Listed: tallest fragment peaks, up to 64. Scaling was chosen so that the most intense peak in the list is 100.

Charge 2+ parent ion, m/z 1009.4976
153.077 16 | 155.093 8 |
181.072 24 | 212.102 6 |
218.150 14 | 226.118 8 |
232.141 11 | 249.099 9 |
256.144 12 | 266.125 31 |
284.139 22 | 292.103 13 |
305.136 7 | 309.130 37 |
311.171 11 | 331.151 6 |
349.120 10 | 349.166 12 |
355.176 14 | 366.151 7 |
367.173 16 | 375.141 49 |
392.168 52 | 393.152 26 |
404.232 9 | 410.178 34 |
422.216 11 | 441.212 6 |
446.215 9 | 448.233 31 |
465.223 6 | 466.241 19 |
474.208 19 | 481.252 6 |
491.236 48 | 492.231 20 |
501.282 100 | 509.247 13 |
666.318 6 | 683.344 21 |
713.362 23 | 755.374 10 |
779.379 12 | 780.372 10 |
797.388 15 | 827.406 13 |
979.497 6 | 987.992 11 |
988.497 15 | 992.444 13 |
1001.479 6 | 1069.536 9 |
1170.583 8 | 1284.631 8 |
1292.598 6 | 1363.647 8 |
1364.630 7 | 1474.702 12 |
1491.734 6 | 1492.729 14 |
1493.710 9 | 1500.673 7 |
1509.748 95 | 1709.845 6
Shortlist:
1. (carb)-HQTVPQNTGGKNPDPWAK (fairly high, 90%)
Modified residues: carbamylation on the N-terminus
Molecular formula: C87H132N28O28
Protein match: Serotransferrin (TF, P02787)
Organism: Homo sapiens
Observed mass: 2016.981 Da
Order not shown by the fragments: P5-Q6, G9-K11, P13-D14, A17-K18
Ion assignments: a1 153.077, b1 181.072, int(NP) 212.102, y2 218.150, int(PQ) 226.118, int(PW-CO) 256.144, int(PW) 284.139, b2-NH3 292.103, b2 309.130, int(PWA) 355.176, b3-H2O 392.168, b3-NH3 393.152, y3 404.232, b3 410.178, int(PQNT) 441.212, a4 481.252, b4-H2O 491.236, y4 501.282, b4 509.247, y6 713.362, y14 2+ 755.374, y7 827.406, y10 1069.536, y11 1170.583, y12 1284.631, y14-H2O 1491.734, y14-NH3 1492.729, b14-NH3 1500.673, y14 1509.748, y16 1709.845

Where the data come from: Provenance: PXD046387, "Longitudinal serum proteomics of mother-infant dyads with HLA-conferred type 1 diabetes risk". The sample is from Homo sapiens. Experimental condition: material: serum; clinical group: HLA-conferred type 1 diabetes risk; time: time of delivery. Enzymatic digestion was performed using trypsin. Note that the data were acquired on Q Exactive HF with HCD fragmentation.